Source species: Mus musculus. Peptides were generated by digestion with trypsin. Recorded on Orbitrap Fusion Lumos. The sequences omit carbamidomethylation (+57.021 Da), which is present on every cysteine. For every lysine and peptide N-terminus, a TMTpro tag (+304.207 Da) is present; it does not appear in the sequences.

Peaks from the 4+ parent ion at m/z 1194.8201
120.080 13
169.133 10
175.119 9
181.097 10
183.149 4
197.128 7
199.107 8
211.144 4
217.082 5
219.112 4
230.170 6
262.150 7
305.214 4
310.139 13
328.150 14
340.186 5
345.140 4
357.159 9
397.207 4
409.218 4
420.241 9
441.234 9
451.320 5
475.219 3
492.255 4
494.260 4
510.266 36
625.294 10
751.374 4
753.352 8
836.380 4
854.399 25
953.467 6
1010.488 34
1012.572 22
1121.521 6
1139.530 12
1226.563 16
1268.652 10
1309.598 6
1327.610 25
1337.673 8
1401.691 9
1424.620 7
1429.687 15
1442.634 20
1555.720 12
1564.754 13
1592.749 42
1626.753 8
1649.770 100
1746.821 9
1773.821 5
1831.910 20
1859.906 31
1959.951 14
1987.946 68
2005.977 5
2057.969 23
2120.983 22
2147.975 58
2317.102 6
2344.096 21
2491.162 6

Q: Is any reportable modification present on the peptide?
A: No modifications to list.

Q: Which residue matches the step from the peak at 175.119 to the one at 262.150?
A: Spacing 87.031 -> serine (S), residue mass 87.032.

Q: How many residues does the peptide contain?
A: Residue count: 36.

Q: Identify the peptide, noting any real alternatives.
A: DKCPCCYGPLECPVFPTELAFALDTSEGVTQDTFSR (99%)

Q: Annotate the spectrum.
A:
immonium F: 120.080
internal PV-CO: 169.133
y1: 175.119
internal PT-H2O: 181.097
internal PL-CO: 183.149
internal PV: 197.128
internal PT: 199.107
internal PL: 211.144
internal DT: 217.082
internal AF: 219.112
y2: 262.150
cleaved tag: 305.214
internal PTE-H2O: 310.139
internal PTE: 328.150
internal PLE: 340.186
internal TQD: 345.140
internal CPV: 357.159
internal GPLE: 397.207
y3: 409.218
b1: 420.241
internal PTEL: 441.234
internal FPTE: 475.219
y4-H2O: 492.255
y4: 510.266
y5: 625.294
y6: 753.352
y7-H2O: 836.380
y7: 854.399
y8: 953.467
y9: 1010.488
b3: 1012.572
y10-H2O: 1121.521
y10: 1139.530
y11: 1226.563
y12-H2O: 1309.598
y12: 1327.610
a6: 1401.691
y13-H2O: 1424.620
b6: 1429.687
y13: 1442.634
y14: 1555.720
a7: 1564.754
b7: 1592.749
y15: 1626.753
b8: 1649.770
b9: 1746.821
y16: 1773.821
a10: 1831.910
b10: 1859.906

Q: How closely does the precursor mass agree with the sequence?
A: By calculation the m/z is 1194.8201, which means an error of 0.0 ppm.